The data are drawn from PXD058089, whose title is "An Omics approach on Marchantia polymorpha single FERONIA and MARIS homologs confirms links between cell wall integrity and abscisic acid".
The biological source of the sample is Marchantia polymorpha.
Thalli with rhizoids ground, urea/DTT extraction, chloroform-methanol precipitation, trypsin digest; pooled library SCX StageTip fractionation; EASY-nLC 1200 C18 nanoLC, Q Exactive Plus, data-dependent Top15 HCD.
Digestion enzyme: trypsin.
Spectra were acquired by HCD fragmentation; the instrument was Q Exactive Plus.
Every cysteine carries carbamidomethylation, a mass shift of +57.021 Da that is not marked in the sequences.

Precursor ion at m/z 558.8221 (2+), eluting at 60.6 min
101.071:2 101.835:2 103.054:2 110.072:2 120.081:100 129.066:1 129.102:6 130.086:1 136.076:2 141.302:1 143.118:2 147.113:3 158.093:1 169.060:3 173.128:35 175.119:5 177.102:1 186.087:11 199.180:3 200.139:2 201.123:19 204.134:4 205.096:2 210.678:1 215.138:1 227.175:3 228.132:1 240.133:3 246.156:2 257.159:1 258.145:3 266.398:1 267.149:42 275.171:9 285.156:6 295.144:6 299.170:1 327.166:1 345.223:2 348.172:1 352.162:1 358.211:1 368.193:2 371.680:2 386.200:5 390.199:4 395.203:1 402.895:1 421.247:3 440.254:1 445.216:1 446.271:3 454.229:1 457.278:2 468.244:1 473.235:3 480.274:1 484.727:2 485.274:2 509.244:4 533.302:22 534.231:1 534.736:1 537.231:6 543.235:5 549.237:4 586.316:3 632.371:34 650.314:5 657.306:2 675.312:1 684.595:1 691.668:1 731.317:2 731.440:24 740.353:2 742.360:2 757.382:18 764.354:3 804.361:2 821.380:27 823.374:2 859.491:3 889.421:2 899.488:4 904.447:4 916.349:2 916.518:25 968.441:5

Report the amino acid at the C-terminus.
R = arginine.

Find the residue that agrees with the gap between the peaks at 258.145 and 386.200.
Delta = 128.055; match: glutamine (Q) (residue mass 128.059).

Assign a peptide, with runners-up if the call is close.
{"SLGQVVSTVAR": 0.99}

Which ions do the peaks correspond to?
a2 at 173.128, y6 at 632.371, y9 at 916.518, y7 at 731.440, y5 at 533.302, b2 at 201.123, internal GQV at 285.156, y1 at 175.119, b4 at 386.200, y9-NH3 at 899.488, b3 at 258.145, y8-H2O²⁺ at 421.247, y4 at 446.271, y8 at 859.491, b3-H2O at 240.133, y2 at 246.156, y3 at 345.223, b5 at 485.274, Imm-Q at 101.071, b4-H2O at 368.193, a5 at 457.278, internal LGQ at 299.170, y1-NH3 at 158.093, b5-NH3 at 468.244
Probable co-eluting peptide: FFGNLM(ox)DAGK [z=2] - y1 at 147.113, y2 at 204.134, y3 at 275.171, b2 at 295.144, y4 at 390.199, y5 at 537.231, y6 at 650.314, y7 at 764.354, y8 at 821.380